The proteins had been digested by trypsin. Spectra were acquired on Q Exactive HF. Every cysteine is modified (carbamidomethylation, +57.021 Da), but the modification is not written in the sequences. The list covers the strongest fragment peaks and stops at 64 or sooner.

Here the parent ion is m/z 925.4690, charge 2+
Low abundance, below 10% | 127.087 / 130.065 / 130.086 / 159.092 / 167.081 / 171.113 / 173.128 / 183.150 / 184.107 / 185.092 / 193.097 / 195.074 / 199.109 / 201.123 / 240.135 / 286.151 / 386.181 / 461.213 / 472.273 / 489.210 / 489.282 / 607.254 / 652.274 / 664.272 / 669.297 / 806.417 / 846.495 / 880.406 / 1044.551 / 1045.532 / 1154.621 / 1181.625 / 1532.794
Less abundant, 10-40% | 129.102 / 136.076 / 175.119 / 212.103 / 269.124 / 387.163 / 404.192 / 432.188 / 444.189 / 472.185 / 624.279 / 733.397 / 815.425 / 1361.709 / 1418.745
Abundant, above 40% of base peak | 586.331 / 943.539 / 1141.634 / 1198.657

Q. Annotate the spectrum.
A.
y_1	175.12
y_5	489.28
y_6	586.33
y_7	733.40
y_9	943.54
y_9^2+	472.27
y_11	1141.63
y_12	1198.66
y_14	1418.75
y_15	1532.79
y_16^2+	815.43
b_4	432.19
b_5	489.21
b_6	652.27
y_12-NH3	1181.63
y_16-H2O^2+	806.42
b_5-NH3	472.19
a_2	193.10
a_4	404.19
a_5	461.21
a_6	624.28
GL internal	171.11
LS-CO internal	173.13
PN-CO internal	184.11
PT internal	199.11
LS internal	201.12
PN internal	212.10
PNG internal	269.12
Y immonium	136.08

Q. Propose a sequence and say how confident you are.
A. GYPNGYGPTPLFPGGLSR
Confidence: 99%

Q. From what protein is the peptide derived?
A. Glycoside hydrolase family 38 N-terminal domain-containing protein (DPMN_140453, A0A9D4JLR3), residues 234 to 251.

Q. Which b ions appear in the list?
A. b4, b5 and b6.

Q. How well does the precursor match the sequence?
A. The m/z should be 925.4652 in theory, so the error is +4.1 ppm.